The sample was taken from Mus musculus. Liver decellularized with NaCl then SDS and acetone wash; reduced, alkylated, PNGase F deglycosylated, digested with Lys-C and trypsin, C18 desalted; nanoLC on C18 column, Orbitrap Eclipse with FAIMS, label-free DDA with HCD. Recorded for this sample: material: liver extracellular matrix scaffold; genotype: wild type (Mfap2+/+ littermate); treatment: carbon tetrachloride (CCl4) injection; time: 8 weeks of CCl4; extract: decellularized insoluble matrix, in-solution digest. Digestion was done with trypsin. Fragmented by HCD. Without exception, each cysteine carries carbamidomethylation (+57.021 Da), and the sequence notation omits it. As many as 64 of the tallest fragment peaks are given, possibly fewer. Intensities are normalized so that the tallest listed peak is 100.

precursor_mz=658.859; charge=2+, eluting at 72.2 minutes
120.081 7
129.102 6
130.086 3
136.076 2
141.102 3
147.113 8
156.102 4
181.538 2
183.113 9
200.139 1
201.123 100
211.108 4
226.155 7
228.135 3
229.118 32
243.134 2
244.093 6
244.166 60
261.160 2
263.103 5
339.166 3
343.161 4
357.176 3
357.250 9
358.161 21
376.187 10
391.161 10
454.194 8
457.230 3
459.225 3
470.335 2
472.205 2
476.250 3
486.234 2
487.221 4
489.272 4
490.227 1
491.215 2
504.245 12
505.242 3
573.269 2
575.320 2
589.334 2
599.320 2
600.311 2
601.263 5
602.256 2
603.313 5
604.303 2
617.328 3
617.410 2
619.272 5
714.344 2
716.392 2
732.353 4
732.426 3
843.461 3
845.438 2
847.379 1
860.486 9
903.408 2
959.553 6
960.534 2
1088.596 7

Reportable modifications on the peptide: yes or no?
Modifications to report: none.

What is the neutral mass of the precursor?
1315.703 Da; that is (m/z − 1.00728) times 2.

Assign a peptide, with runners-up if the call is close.
DIEVQDFLIPK (99%)

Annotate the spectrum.
y1: 147.113
y2: 244.166
y3: 357.250
y4: 470.335
y5: 617.410
y6: 732.426
y7: 860.486
y8: 959.553
y9: 1088.596
b2: 229.118
b3: 358.161
b4: 457.230
b7: 847.379
y1-H2O: 129.102
y1-NH3: 130.086
y2-H2O: 226.155
y7-NH3: 843.461
b2-H2O: 211.108
a2: 201.123
int VQ-CO: 200.139
int VQ: 228.135
int IE: 243.134
int QD: 244.093
int FL: 261.160
int DF: 263.103
int EVQ-H2O: 339.166
int VQD: 343.161
int EVQ: 357.176
int DFL: 376.187
int QDF: 391.161
int EVQD: 472.205
int DFLI: 489.272
int VQDF: 490.227
int QDFL: 504.245
F immonium: 120.081

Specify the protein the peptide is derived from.
Cytochrome P450 2D9 (Cyp2d9, P11714), residues 384 to 394 (shared; other genes: 3).